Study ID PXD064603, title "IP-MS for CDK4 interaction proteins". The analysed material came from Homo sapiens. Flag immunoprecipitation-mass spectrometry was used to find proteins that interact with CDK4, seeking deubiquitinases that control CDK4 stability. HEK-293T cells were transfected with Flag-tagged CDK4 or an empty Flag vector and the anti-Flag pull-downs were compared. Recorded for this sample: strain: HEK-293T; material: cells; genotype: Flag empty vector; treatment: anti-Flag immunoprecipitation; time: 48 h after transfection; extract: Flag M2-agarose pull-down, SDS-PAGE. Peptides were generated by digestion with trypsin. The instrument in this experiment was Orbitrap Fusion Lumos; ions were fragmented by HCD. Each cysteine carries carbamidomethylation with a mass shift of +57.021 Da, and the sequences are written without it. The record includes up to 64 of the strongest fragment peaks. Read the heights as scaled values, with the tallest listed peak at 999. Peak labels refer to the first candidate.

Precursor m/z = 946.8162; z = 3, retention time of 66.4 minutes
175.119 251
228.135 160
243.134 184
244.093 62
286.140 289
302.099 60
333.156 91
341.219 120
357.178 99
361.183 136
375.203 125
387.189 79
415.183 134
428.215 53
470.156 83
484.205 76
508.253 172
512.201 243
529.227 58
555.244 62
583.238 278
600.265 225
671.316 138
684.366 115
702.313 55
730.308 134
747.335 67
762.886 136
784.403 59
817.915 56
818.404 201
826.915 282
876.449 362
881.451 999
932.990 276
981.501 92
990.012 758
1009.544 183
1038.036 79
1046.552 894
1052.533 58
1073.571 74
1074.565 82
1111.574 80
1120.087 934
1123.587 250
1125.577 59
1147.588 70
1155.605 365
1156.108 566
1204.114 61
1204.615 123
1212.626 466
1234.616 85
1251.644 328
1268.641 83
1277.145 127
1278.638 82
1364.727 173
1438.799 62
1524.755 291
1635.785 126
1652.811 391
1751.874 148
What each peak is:
175.119 y1
361.183 y3
508.253 y4
671.316 y5
784.403 y6
881.451 y7
1009.544 y8
1123.587 y9
1251.644 y10
1364.727 y11
1524.755 y12
762.886 y12^2
1652.811 y13
826.915 y13^2
1751.874 y14
876.449 y14^2
932.990 y15^2
990.012 y16^2
1046.552 y17^2
1120.087 y18^2
1155.605 y19^2
1212.626 y20^2
1277.145 y21^2
286.140 b3
415.183 b4
529.227 b5
600.265 b6
747.335 b7
1234.616 y10-NH3
1635.785 y13-NH3
817.915 y13-H2O^2
818.404 y13-NH3^2
981.501 y16-NH3^2
1038.036 y17-NH3^2
1111.574 y18-NH3^2
1204.114 y20-NH3^2
1268.641 y21-NH3^2
512.201 b5-NH3
583.238 b6-NH3
730.308 b7-NH3
387.189 a4
228.135 internal-LN
243.134 internal-LE
244.093 internal-EN
333.156 internal-NAF
341.219 internal-LNL
357.178 internal-LEN
375.203 internal-FLN
428.215 internal-LENA
1156.108 y19^2 13C
1204.615 y20-NH3^2 13C
Interpretation: GDLENAFLNLVQCIQNKPLYFADR
ID confidence: 99%
Modified residues: only the fixed ones | Chemical formula: C127H196N34O38S | Intensity explained: 93% | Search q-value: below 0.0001 | Protein: Annexin A2 (ANXA2, P07355)